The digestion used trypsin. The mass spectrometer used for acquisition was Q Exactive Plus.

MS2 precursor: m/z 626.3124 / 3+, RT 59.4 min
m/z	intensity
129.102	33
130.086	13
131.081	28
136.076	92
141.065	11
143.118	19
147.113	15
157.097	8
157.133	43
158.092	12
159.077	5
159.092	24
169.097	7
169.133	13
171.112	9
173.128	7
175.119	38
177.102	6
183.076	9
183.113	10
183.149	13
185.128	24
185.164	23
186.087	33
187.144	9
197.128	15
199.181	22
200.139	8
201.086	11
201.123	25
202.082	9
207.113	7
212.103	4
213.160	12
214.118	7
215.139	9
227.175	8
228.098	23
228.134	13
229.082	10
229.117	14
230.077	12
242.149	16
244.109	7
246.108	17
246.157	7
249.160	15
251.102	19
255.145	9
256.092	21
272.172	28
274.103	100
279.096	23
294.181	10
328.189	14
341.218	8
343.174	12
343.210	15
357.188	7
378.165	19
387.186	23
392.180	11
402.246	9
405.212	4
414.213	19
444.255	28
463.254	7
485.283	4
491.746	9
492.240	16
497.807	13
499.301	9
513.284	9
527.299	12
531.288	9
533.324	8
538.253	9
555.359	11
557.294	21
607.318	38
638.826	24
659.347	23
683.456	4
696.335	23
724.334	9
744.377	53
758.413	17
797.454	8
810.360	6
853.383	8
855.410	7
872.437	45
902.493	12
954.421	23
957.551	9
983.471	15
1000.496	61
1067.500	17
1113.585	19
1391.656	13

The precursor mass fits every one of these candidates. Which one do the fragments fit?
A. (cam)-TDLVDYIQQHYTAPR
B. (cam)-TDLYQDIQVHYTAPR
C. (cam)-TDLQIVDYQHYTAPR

The answer is (cam)-TDLVDYIQQHYTAPR, option A. Compare the matched b and y ions: 16 for A, 9 for B and 10 for C.

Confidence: 85%
Fragment assignments: [(131.08, "a_1"), (136.08, "Imm-Y"), (158.09, "y_1-NH3"), (159.08, "b_1"), (169.10, "internal AP"), (175.12, "y_1"), (185.16, "internal LV-CO"), (201.12, "internal DL-CO"), (213.16, "internal LV"), (214.12, "y_4-NH3^2"), (229.12, "internal DL"), (242.15, "internal IQ"), (246.11, "a_2"), (251.10, "internal DY-CO"), (255.15, "y_2-NH3"), (256.09, "b_2-H2O"), (272.17, "y_2"), (274.10, "b_2"), (279.10, "internal DY"), (328.19, "internal DLV"), (343.21, "y_3"), (378.17, "internal VDY"), (387.19, "b_3"), (392.18, "internal DYI"), (405.21, "internal YIQ"), (444.26, "y_4"), (491.75, "y_8-H2O^2"), (492.24, "y_8-NH3^2"), (557.29, "y_9^2"), (607.32, "y_5"), (638.83, "y_10^2"), (696.34, "y_11^2"), (744.38, "y_6"), (855.41, "y_7-NH3"), (872.44, "y_7"), (983.47, "y_8-NH3"), (1000.50, "y_8"), (1113.59, "y_9"), (1391.66, "y_11")]